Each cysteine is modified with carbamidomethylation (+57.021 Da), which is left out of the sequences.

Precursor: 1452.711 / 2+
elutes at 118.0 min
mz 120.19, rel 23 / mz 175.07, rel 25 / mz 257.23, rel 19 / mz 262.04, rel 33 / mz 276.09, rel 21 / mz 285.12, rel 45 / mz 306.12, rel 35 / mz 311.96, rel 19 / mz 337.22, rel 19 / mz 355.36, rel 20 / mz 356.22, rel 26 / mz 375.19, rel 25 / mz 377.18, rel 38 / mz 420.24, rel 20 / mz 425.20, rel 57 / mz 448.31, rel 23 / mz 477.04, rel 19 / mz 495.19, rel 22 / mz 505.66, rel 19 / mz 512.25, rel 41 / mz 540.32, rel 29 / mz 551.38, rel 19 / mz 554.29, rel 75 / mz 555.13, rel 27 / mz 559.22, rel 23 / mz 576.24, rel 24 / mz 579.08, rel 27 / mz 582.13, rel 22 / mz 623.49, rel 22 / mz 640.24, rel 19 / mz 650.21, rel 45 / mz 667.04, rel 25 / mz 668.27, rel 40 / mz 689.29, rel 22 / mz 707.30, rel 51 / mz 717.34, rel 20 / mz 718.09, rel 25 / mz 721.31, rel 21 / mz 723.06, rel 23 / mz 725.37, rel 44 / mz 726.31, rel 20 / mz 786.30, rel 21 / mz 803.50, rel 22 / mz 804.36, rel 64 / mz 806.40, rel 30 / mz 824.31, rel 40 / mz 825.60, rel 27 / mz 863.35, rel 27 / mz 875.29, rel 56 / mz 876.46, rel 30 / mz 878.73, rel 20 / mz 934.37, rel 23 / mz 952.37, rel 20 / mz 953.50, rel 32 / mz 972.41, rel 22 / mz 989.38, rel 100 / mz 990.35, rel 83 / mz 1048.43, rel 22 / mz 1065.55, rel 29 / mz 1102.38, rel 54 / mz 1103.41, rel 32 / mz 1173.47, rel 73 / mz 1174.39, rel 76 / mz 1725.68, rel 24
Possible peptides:
* TGFAYGAGVQINPVENIAINASYEYSR 99%
Calculated mass: 2903.4090 Da
Share of listed intensity explained: 63%
Order taken from the database: T1-F3, G6-A7, P13-I17
Identified fragments: imm(F) 120.19; y1 175.07; y2 262.04; b3 306.12; b4 377.18; y3 425.20; a5 512.25; b5 540.32; y4 554.29; y4 M+1 555.13; b6-H2O 579.08; a7 640.24; b7-H2O 650.21; b7 668.27; b8-H2O 707.30; y5 717.34; b8 725.37; b8 M+1 726.31; y6-H2O 786.30; y6 804.36; b9-H2O 806.40; b9 824.31; y15^2 863.35; y7 875.29; y7 M+1 876.46; b10-H2O 934.37; b10 952.37; y8-NH3 972.41; y8 989.38; b11-NH3 1048.43; b11 1065.55; y9 1102.38; y9 M+1 1103.41; y10 1173.47; y15 1725.68

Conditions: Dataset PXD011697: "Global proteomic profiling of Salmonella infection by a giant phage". Recorded for this sample: organism: Salmonella enterica serovar Typhimurium; material: cells; medium: M9CA medium with glucose. Proteins were subjected to digestion with trypsin. The peptides were measured on Orbitrap Fusion Lumos. MS2 resolution: low (0.5 m/z tolerance).